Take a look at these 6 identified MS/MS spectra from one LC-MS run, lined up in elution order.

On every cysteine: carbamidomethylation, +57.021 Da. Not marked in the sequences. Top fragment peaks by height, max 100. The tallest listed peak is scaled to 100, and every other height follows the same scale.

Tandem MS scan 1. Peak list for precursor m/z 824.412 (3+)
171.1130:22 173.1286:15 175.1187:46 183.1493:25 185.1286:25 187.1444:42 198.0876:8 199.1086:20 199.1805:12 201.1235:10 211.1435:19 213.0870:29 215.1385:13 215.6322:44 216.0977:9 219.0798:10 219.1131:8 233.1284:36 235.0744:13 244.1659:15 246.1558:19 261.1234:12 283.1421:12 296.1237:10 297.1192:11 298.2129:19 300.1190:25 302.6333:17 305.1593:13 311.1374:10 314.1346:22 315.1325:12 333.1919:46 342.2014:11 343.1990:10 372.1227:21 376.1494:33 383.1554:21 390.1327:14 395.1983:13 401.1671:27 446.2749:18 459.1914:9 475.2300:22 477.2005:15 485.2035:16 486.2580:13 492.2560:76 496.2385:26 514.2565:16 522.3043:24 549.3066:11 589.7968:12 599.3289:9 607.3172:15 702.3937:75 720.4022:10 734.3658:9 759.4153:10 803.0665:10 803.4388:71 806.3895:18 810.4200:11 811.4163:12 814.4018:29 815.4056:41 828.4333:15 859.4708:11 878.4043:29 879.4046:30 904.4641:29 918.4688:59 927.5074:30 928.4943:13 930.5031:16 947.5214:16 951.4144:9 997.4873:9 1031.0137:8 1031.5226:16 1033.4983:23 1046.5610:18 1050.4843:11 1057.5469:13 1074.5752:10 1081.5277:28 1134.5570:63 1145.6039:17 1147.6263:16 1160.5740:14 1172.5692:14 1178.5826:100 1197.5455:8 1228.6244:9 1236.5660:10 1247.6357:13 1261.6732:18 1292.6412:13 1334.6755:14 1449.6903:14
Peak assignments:
y1 +R 175.1187
y3 +GY 395.1983
y4 +P 492.2560
y6 +PI 702.3937
y7 +T 803.4388
y8 +D 918.4688
y9 +Y 1081.5277
y10 +P 1178.5826
y10²⁺ 589.7968
b5 599.3289
b7 +QT 828.4333
b8 +V 927.5074
b9 +F 1074.5752
b10 +A 1145.6039
b11 +M(ox) 1292.6412
y4-NH3 475.2300
y10-H2O 1160.5740
b7-H2O 810.4200
b7-NH3 811.4163
b9-NH3 1057.5469
DTP-H2O internal 296.1237
DTP internal 314.1346
PYD internal 376.1494
PYDT internal 477.2005
Candidates:
* KWVNAQTVFAM(ox)PYDTPIPGYR isolated at M+1 (prob. 99%)

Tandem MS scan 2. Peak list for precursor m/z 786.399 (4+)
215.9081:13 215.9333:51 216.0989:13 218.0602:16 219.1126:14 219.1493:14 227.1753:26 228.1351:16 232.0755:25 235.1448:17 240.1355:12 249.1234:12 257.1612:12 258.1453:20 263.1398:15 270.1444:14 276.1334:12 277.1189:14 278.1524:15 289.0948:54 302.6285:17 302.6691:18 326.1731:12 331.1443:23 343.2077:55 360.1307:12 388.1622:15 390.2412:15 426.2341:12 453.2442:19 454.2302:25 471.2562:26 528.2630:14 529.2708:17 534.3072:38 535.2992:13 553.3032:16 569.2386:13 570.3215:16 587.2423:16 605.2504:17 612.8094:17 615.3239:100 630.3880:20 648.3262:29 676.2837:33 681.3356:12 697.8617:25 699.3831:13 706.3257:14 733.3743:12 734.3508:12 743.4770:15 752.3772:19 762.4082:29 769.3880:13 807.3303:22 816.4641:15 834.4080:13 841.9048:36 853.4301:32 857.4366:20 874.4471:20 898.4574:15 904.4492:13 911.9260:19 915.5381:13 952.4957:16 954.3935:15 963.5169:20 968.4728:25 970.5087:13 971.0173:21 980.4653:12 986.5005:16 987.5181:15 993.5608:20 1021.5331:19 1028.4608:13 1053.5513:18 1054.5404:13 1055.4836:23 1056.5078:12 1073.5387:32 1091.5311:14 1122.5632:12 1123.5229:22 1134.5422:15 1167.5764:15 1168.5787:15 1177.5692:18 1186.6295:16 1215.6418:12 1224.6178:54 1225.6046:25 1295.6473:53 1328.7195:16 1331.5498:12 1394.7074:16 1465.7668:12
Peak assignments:
y5 615.3239
y6 +H 752.3772
y7 +T 853.4301
y8 +V 952.4957
y9 +T 1053.5513
y10 +N 1167.5764
y11 +G 1224.6178
y11²⁺ 612.8094
y12 +A 1295.6473
y12²⁺ 648.3262
y13 +V 1394.7074
y13²⁺ 697.8617
y14 +A 1465.7668
y14²⁺ 733.3743
y16²⁺ +GC 841.9048
y17²⁺ +I 898.4574
b3 +SLG 258.1453
b5 +NV 471.2562
b6 +V 570.3215
b11 1091.5311
b3-H2O 240.1355
b5-H2O 453.2442
b5-NH3 454.2302
b6-NH3 553.3032
b7-H2O 699.3831
b10-H2O 986.5005
b11-H2O 1073.5387
b12-H2O 1186.6295
VAG internal 228.1351
GCA internal 289.0948
IGC internal 331.1443
GCAV internal 388.1622
y10 isotope 1168.5787
Candidates:
* SLGNVVFGETSIAAIGCAVAGNTVTHPNWAK isolated at M+1 (prob. 99%)
Species: Echinococcus multilocularis

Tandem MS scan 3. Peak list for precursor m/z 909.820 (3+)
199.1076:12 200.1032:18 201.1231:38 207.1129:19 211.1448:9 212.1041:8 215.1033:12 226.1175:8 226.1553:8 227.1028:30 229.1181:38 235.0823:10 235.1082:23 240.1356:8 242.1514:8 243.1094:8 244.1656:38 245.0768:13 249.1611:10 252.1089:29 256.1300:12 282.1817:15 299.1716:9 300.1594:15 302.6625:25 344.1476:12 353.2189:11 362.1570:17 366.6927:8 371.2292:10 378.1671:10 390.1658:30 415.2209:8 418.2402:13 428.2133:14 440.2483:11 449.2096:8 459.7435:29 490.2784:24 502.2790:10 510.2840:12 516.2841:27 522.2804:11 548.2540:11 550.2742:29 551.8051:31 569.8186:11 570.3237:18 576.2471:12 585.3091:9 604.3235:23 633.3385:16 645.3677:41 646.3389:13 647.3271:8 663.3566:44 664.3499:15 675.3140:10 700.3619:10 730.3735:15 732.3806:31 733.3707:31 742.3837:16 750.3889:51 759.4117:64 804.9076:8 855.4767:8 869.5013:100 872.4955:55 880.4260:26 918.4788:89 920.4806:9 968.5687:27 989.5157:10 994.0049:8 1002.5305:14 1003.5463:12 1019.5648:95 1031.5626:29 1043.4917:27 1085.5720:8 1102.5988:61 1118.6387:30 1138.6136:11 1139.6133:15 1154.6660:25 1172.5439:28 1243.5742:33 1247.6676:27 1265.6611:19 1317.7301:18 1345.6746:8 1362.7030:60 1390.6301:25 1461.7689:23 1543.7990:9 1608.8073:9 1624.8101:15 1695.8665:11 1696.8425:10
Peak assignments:
y3 +KDR 418.2402
y6 +GGI 645.3677
y7 +N 759.4117
y8 +L 872.4955
y9 +F 1019.5648
y9²⁺ 510.2840
y10 +V 1118.6387
y11 +E 1247.6676
y12 +D 1362.7030
y13 +V 1461.7689
y15 +AY 1695.8665
b2 +HN 252.1089
b5 +QGL 550.2742
b6 +L 663.3566
b7 +S 750.3889
b9 +PA 918.4788
b9²⁺ 459.7435
b10 +I 1031.5626
b10²⁺ 516.2841
b11 +A 1102.5988
b11²⁺ 551.8051
b12 +Y 1265.6611
b12²⁺ 633.3385
b15 +VDE 1608.8073
b15²⁺ 804.9076
y7-NH3 742.3837
y8-NH3 855.4767
y9-NH3 1002.5305
y12-NH3 1345.6746
b2-NH3 235.0823
b3-H2O 362.1570
b7-H2O 732.3806
b7-NH3 733.3707
b7-H2O²⁺ 366.6927
b8-H2O²⁺ 415.2209
b11-NH3 1085.5720
a5 522.2804
LS internal 201.1231
AY-CO internal 207.1129
VD internal 215.1033
EV internal 229.1181
AY internal 235.1082
NQ internal 243.1094
DE internal 245.0768
SPA internal 256.1300
PAI internal 282.1817
QGL internal 299.1716
VDE internal 344.1476
PAIA internal 353.2189
GLLS internal 371.2292
YVD internal 378.1671
Candidates:
* HNQGLLSPAIAYVDEVFLNGGIKDR isolated at M+1 (prob. 90%)
Species: Echinococcus multilocularis

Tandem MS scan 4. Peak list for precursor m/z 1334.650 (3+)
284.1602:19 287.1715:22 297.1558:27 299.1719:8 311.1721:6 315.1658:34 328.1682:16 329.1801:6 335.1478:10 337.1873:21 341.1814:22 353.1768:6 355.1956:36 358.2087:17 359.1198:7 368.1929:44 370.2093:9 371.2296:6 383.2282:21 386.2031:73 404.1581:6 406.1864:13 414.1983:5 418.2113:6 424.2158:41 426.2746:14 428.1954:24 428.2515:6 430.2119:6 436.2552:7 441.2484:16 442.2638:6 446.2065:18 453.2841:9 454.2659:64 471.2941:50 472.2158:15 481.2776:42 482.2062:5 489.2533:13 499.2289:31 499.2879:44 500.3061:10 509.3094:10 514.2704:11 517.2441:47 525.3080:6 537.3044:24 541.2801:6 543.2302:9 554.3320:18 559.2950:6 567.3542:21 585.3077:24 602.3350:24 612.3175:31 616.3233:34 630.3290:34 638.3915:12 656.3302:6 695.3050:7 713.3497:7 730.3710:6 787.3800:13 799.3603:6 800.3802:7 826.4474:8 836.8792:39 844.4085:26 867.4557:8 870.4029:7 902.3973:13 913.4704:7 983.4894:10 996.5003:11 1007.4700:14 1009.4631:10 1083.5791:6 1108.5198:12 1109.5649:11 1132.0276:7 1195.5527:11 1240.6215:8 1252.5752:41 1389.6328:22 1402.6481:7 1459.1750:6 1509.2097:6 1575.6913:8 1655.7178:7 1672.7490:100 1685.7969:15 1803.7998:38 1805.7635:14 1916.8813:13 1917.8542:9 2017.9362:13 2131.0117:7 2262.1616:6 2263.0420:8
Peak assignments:
y2 +CR 335.1478
y3 +A 406.1864
y5 +PL 616.3233
y6 +N 730.3710
y7 +G 787.3800
y8 +G 844.4085
y9 +Y 1007.4700
y10 +T 1108.5198
y11 +S 1195.5527
y12 +G 1252.5752
y13 +H 1389.6328
y15 +GE 1575.6913
y16 +P 1672.7490
y16²⁺ 836.8792
y17 +M 1803.7998
y17²⁺ 902.3973
y18 +I 1916.8813
y19 +T 2017.9362
y19²⁺ 1009.4631
y20 +L 2131.0117
y26²⁺ 1402.6481
y27²⁺ +L 1459.1750
y32²⁺ 1685.7969
b4 329.1801
b5 +G 386.2031
b6 +L 499.2879
b7 +M 630.3290
b9 +PV 826.4474
b10 +S 913.4704
b12 +AV 1083.5791
y6-NH3 713.3497
y8-NH3²⁺ 414.1983
y16-NH3 1655.7178
b4-H2O 311.1721
b5-H2O 368.1929
b6-H2O 481.2776
b7-H2O 612.3175
a5 358.2087
a6 471.2941
a7 602.3350
PVS internal 284.1602
LAN internal 299.1719
LSGG internal 315.1658
MPV internal 328.1682
PVSA internal 355.1956
NDE internal 359.1198
SAVL internal 371.2296
PVSAV internal 454.2659
Candidates:
* ALSGGLMPVSAVLANDEIMLTIMPGEHGSTYGGNPLACR isolated at M+2 (prob. 95%)
Species: Echinococcus multilocularis

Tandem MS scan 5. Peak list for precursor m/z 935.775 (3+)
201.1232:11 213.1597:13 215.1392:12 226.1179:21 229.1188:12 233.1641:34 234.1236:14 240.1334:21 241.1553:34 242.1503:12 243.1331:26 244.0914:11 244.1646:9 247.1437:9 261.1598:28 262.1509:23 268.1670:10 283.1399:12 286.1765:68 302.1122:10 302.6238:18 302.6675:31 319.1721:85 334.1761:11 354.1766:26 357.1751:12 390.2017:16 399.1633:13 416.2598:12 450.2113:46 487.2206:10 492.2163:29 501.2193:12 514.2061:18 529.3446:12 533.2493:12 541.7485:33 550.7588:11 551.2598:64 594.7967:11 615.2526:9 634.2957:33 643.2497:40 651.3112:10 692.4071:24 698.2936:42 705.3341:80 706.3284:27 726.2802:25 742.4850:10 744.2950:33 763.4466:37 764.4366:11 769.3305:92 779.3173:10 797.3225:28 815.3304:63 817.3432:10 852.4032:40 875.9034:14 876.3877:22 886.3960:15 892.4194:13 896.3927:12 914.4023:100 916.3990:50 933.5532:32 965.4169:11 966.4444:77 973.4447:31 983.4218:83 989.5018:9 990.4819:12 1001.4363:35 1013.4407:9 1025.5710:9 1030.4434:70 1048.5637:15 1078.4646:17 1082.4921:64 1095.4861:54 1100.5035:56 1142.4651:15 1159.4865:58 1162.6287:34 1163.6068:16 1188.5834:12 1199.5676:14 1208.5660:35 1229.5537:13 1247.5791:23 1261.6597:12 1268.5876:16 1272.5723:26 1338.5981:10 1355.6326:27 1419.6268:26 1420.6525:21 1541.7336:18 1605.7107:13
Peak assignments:
y2 +SR 262.1509
y3 +G 319.1721
y4 +M 450.2113
y5 +T 551.2598
y6 +M(ox) 698.2936
y7 +A 769.3305
y8 +F 916.3990
y9 +N 1030.4434
y10 +E 1159.4865
y11 +L 1272.5723
y12 +F 1419.6268
b3 +SVV 286.1765
b12 1100.5035
b13 +V 1199.5676
y5-H2O 533.2493
y6-CH4SO 634.2957
y7-CH4SO 705.3341
y8-CH4SO 852.4032
y9-CH4SO 966.4444
y10-CH4SO 1095.4861
y10-NH3 1142.4651
y11-CH4SO 1208.5660
y12-CH4SO 1355.6326
y14-CH4SO 1541.7336
b3-H2O 268.1670
b12-H2O 1082.4921
b14-H2O 1268.5876
PGA internal 226.1179
PGAG internal 283.1399
SVF internal 334.1761
PGAGA internal 354.1766
LEN internal 357.1751
FLE internal 390.2017
PGAGAC internal 514.2061
Candidates:
* SVVPGAGACETAVSVFLENFAM(ox)TMGSR isolated at M+1 (prob. 99%)
Species: Echinococcus multilocularis

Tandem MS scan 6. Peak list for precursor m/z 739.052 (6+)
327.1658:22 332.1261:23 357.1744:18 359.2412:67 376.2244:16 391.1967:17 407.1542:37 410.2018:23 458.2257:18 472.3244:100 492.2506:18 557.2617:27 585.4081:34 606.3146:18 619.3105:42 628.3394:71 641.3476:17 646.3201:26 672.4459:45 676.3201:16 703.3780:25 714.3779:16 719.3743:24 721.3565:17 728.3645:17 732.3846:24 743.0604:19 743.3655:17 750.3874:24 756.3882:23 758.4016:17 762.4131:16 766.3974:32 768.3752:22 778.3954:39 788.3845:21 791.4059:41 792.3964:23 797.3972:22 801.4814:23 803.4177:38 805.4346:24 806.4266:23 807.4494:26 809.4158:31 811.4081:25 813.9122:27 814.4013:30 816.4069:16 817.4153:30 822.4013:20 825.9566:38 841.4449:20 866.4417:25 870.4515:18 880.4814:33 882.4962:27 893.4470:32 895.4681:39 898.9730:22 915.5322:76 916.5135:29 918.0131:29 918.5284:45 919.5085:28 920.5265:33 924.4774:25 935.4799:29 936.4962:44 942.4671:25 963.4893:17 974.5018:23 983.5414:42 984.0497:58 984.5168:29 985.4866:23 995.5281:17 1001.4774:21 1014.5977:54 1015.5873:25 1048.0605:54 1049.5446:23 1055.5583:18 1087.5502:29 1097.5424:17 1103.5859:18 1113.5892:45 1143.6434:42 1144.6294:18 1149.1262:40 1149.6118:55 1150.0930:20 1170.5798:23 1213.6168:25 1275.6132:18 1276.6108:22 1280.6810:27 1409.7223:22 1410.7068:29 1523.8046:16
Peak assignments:
y3 +ALR 359.2412
y4 +L 472.3244
y5 +I 585.4081
y6 +S 672.4459
y7 +E 801.4814
y8 +N 915.5322
y9 +V 1014.5977
y10 +E 1143.6434
y11 +H 1280.6810
y12 +E 1409.7223
y14²⁺ +KI 825.9566
y15²⁺ +L 882.4962
y16²⁺ +A 918.0131
y17²⁺ +M 983.5414
y18²⁺ +E 1048.0605
y19²⁺ +M 1113.5892
y20³⁺ +A 766.3974
y21²⁺ +E 1213.6168
y21³⁺ 809.4158
b3 +IVY 376.2244
b5 +QD 619.3105
b6 +I 732.3846
b7 +A 803.4177
b6-H2O 714.3779
PQT internal 327.1658
EAM internal 332.1261
QDI internal 357.1744
VYQ internal 391.1967
YQD internal 407.1542
y17²⁺ isotope 984.0497
Candidates:
* IVYQDIAKPQTTEWASGLEAMEMALKIEHEVNESILALR isolated at M+2 (prob. 98%)
Species: Echinococcus multilocularis

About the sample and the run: The sample was taken from Echinococcus multilocularis. Digestion was done with trypsin. Fragmentation by HCD.